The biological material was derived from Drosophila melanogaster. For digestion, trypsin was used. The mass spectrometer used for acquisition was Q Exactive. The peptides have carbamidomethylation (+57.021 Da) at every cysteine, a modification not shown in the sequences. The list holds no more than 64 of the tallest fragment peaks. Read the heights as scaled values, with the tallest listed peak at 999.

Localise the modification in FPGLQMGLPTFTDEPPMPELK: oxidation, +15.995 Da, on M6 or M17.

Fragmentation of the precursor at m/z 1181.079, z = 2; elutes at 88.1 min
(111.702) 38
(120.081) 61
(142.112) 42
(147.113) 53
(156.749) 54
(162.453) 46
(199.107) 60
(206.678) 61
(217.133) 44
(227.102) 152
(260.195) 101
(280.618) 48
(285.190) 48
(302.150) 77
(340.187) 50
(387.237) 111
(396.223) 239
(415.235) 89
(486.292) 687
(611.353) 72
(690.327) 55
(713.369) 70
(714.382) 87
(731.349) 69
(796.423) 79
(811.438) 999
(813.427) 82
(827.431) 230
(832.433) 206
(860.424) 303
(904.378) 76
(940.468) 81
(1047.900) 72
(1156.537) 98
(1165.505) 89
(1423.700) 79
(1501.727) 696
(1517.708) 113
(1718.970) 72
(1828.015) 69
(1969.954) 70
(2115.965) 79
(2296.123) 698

The site of modification is M6; the peptide is FPGLQM(+15.99)GLPTFTDEPPMPELK. ion(s): y7 at 811.438, b8 at 860.424 and y13 at 1501.727 | fits: M6 | does not fit: M17.

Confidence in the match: 99%
Peak assignments:
- 811.44: y7
- 1501.73: y13
- 486.29: y4
- 860.42: b8
- 396.22: internal PGLQ
- 832.43: a8
- 227.10: internal EP
- 387.24: a4
- 260.20: y2
- 1156.54: y10
- 415.24: b4
- 714.38: y6
- 940.47: y8
- 302.15: b3
- 120.08: immonium F
- 199.11: internal PT
- 690.33: b6
- 147.11: y1
- 340.19: internal PEL
- 217.13: a2